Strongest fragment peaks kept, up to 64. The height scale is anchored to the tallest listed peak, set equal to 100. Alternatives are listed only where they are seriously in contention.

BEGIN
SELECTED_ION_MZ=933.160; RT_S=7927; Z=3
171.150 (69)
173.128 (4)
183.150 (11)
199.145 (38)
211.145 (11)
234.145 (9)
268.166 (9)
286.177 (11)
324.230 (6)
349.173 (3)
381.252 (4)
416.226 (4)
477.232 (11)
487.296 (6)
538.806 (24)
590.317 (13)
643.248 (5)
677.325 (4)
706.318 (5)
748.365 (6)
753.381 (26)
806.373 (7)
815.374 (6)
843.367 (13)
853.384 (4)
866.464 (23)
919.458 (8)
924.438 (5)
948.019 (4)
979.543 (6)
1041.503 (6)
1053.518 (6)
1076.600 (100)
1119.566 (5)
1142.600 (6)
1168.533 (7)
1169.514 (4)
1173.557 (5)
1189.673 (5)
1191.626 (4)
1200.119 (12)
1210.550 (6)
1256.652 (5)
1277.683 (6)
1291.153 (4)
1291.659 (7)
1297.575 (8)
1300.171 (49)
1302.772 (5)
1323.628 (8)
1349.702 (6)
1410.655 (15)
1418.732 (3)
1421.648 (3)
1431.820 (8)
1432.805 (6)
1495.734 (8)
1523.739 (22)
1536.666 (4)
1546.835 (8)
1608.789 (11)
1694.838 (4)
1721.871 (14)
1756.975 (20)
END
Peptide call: VVSLDENFHPLN[Deamidated]ELIPLLYIQDSK
ID confidence: very likely, 95%
Mods: deamidation on N12
Molecular formula: C129H201N29O40
Theoretical neutral mass: 2796.4586 Da
Explained intensity: 75%
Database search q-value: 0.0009
Source protein: Alpha-2-macroglobulin-P (A2m, Q6GQT1)
Position in protein: 154-177
Measured neutral mass: 2796.458 Da
Stretches of unproven order: E6-H9, P10-L11, S23-K24
Fragment ions: a2 at 171.15, int PL-CO at 183.15, b2 at 199.15, int PL at 211.15, y2 at 234.15, b3-H2O at 268.17, b3 at 286.18, int LIP at 324.23, y3 at 349.17, b4-H2O at 381.25, y4 at 477.23, int PLLY at 487.30, y9^2 at 538.81, y5 at 590.32, b13^2 at 748.37, y6 at 753.38, y7 at 866.46, y8 at 979.54, b9 at 1041.50, y9 at 1076.60, y19^2 at 1142.60, y10 at 1189.67, y20^2 at 1200.12, y21^2 at 1256.65, y22-H2O^2 at 1291.15, y22-NH3^2 at 1291.66, y22^2 at 1300.17, y11 at 1302.77, y23^2 at 1349.70, y12 at 1431.82, y12+i at 1432.81, y13 at 1546.84, b14 at 1608.79, b15 at 1721.87, y15 at 1756.98

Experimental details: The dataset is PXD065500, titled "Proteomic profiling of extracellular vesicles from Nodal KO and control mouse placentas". The analysed material came from Mus musculus. Digested with trypsin. MS used: Orbitrap Fusion.